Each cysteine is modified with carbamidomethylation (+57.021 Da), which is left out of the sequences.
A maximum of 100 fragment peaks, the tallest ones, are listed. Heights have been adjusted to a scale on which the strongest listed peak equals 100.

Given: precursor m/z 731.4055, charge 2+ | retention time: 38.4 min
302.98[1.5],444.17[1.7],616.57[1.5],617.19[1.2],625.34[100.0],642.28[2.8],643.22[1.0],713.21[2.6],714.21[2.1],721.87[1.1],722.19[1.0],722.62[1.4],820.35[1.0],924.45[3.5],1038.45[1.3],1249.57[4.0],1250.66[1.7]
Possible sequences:
1. LVPNNPANPTPLSK (confidence 0.90)
Chemical formula: C65H108N18O20; Theoretical neutral mass: 1460.7987 Da
Fragment annotation:
| m/z | ion |
|---|---|
| 444.17 | y4 |
| 642.28 | y6 |
| 924.45 | y9 |
| 1249.57 | y12 |
| 625.34 | y12++ |
| 820.35 | b8 |
| 643.22 | y6 isotope |
| 1250.66 | y12 isotope |

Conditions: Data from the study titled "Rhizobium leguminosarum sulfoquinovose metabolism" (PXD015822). The sample originates from Rhizobium cf. leguminosarum. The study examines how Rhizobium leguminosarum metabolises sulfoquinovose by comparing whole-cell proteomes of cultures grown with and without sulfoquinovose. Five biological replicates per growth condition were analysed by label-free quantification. Sample conditions: material: whole cell lysate; treatment: sulfoquinovose. Cleavage enzyme: trypsin. Instrument and fragmentation method: LTQ Orbitrap Elite, CID. Fragment tolerance: 0.5 m/z.